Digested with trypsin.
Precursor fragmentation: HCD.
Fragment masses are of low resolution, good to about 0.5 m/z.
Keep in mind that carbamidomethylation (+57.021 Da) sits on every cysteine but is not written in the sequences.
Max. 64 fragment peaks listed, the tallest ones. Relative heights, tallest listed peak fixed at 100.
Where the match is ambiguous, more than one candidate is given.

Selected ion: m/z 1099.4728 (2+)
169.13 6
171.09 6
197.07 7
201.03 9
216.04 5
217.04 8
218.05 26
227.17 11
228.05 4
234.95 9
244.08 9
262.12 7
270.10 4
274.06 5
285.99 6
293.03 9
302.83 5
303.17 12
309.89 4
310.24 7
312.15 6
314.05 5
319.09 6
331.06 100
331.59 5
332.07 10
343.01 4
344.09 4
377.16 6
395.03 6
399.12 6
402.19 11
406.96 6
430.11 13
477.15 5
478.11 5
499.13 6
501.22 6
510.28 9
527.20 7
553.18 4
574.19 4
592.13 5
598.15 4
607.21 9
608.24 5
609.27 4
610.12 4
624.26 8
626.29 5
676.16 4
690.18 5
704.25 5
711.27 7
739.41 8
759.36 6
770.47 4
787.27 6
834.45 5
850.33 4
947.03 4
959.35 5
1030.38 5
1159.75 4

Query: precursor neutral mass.
2196.931 Da, found by subtracting 1.00728 from the m/z and multiplying the difference by 2.

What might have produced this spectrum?
1. CGLVPVLAENYENEGTGCTD (99%)

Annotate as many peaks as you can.
* 234.95 = y2
* 395.03 = y3
* 553.18 = y5
* 218.05 = b2
* 331.06 = b3
* 430.11 = b4
* 527.20 = b5
* 626.29 = b6
* 739.41 = b7
* 217.04 = y2-H2O
* 592.13 = y6-H2O
* 201.03 = b2-NH3
* 510.28 = b5-NH3
* 303.17 = a3
* 402.19 = a4
* 499.13 = a5
* 711.27 = a7

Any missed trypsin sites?
None were missed.

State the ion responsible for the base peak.
The ion b3 accounts for m/z 331.06: the first 3 residues (CGL), charge 1+.

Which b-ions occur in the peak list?
b2, b3, b4, b5, b6 and b7.

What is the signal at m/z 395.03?
m/z 395.03: y3, the last 3 residues (CTD), charge 1+.